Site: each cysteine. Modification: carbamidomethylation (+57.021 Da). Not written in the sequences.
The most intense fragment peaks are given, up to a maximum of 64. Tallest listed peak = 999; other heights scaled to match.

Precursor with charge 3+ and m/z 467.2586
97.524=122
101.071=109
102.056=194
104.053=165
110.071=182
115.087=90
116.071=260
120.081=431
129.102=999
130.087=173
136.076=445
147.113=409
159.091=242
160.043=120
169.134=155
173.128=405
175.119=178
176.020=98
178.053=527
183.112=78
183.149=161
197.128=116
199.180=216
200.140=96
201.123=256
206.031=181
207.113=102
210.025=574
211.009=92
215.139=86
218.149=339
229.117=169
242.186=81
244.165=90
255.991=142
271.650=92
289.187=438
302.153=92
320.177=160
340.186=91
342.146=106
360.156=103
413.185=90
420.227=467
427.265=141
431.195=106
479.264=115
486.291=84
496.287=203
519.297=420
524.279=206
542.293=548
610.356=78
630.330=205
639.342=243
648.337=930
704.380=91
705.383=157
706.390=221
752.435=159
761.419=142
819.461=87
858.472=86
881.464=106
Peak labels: 147.11 is y1+ +K | 218.15 is y2+ +A | 289.19 is y3+ +A | 420.23 is y4+ +M | 519.30 is y5+ +V | 648.34 is y6+ +E | 761.42 is y7+ +L | 858.47 is y8+ +P | 242.19 is b2+ +LK | 427.27 is b4+ +GQ | 542.29 is b5+ +D | 271.65 is b5++ | 639.34 is b6+ +P | 320.18 is b6++ | 752.44 is b7+ +L | 881.46 is b8+ +E | 129.10 is y1-H2O+ | 130.09 is y1-NH3+ | 200.14 is y2-H2O+ | 201.12 is y2-NH3+ | 630.33 is y6-H2O+ | 524.28 is b5-H2O+ | 229.12 is EV internal | 302.15 is VMA internal | 340.19 is PLE internal | 342.15 is EVM-H2O internal | 360.16 is EVM internal | 431.20 is EVMA internal | 101.07 is imm. Q | 102.06 is imm. E | 104.05 is imm. M
Rank 1: LKGQDPLEVMAAK (firm)
PTMs: none
Mass error: -0.1 ppm
Matched intensity: 56%
Precursor neutral mass: 1398.754 Da
Residues the ladder does not order: L1-K2, G3-Q4

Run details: Sample origin: Arabidopsis thaliana. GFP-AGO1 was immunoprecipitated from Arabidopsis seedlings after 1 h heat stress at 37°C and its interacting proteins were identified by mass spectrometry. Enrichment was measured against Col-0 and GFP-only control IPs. Recorded for this sample: material: seedlings, GFP immunoprecipitate. The proteins were cleaved with trypsin. Mass spectrometer: Q Exactive Plus.